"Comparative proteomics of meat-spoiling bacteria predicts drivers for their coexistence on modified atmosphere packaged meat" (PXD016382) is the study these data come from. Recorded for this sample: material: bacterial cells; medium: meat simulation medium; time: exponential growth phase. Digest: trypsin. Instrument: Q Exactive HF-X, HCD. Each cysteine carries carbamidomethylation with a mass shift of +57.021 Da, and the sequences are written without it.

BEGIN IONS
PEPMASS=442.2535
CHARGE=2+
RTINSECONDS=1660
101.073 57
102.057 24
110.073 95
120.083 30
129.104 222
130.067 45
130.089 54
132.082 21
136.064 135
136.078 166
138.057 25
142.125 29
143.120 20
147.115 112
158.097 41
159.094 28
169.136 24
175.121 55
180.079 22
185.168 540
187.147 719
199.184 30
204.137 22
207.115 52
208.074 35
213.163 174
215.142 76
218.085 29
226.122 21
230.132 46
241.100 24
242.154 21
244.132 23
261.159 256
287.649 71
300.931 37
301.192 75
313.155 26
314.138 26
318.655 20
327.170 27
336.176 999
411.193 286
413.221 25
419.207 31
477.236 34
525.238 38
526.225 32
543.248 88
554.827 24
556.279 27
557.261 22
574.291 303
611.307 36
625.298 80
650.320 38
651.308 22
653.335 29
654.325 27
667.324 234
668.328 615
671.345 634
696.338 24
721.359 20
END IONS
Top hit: LVPPTDNK (0.99)
Chemical formula: C39H66N10O13
Intensity explained: 54%
Bonds covered: 5 of 7
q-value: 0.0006
Order not shown by the fragments: L1-V2, T5-D6
Peak assignments:
129.104: y1-H2O
130.089: y1-NH3
147.115: y1
185.168: a2
213.163: b2
244.132: y2-NH3
261.159: y2
287.649: y5(2+)
314.138: PTD internal
327.170: y6-H2O(2+)
336.176: y6(2+)
411.193: PPTD internal
477.236: y4
525.238: PPTDN internal
556.279: y5-H2O
557.261: y5-NH3
574.291: y5
653.335: y6-H2O
654.325: y6-NH3
671.345: y6